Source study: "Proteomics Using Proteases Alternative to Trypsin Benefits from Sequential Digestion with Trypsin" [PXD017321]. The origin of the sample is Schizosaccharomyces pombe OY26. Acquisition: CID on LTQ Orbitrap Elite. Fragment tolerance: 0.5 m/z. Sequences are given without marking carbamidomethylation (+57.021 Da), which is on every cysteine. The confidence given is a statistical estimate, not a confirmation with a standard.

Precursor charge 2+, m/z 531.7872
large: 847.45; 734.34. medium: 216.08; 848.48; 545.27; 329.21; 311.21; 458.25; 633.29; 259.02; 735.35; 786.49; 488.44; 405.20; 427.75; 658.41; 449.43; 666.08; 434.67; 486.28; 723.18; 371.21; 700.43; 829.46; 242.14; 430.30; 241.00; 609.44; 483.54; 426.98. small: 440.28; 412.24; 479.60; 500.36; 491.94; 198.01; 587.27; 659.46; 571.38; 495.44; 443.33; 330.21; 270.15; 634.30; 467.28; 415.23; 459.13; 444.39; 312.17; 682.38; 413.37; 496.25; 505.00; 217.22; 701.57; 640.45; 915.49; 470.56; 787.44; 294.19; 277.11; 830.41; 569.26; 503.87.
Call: SKLTDLKEE - confident, 99%
Modified residues: none; Monoisotopic mass: 1061.5605 Da; Intensity explained: 55%; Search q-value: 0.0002; From protein: Heat shock protein 78, mitochondrial (hsp78, O74402); Location: 379-387; Species: Schizosaccharomyces pombe; Precursor neutral mass: 1061.560 Da; Stretches of unproven order: none
Explained peaks: {"y2+": 277.11, "y3+": 405.20, "y5+": 633.29, "y6+": 734.34, "y7+": 847.45, "y8++": 488.44, "b2+": 216.08, "b3+": 329.21, "b4+": 430.30, "b5+": 545.27, "b6+": 658.41, "b7+": 786.49, "b8+": 915.49, "y7-H2O+": 829.46, "y7-H2O++": 415.23, "b3-H2O+": 311.21, "b4-H2O+": 412.24, "b6-H2O+": 640.45, "y5+ isotope": 634.30, "b6+ isotope": 659.46, "y6+ isotope": 735.35, "b7+ isotope": 787.44, "y7+ isotope": 848.48}